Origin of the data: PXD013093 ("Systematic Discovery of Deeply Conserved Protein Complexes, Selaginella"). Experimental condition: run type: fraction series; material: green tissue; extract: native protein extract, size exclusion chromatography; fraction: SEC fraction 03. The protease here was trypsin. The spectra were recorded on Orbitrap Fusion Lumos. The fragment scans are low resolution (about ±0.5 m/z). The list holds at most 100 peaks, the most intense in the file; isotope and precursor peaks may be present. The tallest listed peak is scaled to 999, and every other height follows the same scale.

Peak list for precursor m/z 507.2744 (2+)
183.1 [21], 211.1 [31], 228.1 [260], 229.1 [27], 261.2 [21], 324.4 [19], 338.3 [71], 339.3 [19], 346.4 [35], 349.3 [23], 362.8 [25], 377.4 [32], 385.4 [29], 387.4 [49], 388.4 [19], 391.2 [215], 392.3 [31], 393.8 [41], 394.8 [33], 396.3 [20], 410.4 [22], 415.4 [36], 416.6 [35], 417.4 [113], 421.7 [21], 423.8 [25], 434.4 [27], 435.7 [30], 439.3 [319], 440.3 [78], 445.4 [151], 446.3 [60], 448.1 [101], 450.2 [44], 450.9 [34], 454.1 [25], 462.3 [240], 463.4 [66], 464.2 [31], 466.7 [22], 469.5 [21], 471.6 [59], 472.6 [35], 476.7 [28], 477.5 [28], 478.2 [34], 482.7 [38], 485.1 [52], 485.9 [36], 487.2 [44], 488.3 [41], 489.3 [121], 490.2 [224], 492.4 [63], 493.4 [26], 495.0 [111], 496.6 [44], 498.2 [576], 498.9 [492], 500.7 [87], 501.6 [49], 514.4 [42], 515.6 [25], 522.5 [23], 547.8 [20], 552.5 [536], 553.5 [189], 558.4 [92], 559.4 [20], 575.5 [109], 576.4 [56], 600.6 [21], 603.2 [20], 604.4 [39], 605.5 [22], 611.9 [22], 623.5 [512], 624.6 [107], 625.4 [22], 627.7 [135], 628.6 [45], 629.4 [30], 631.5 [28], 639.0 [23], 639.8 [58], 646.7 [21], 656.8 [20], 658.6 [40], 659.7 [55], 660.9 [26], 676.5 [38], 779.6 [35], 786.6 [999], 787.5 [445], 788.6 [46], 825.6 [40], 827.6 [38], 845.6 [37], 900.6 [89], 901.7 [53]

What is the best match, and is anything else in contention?
LNYALTYR
Estimated probability: 0.99

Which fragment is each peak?
786.6  y6
498.2  p-H2O++
552.5  y4
623.5  y5
787.5  y6 M+1
439.3  y3
228.1  b2
462.3  b4
391.2  b3
553.5  y4 M+1
445.4  b4-NH3
575.5  b5
624.6  y5 M+1
558.4  b5-NH3
900.6  y7
440.3  y3 M+1
338.3  y2
463.4  b4 M+1
446.3  b4-NH3 M+1
576.4  b5 M+1
901.7  y7 M+1
676.5  b6
392.3  b3 M+1
211.1  b2-NH3
559.4  b5-NH3 M+1

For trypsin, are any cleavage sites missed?
No.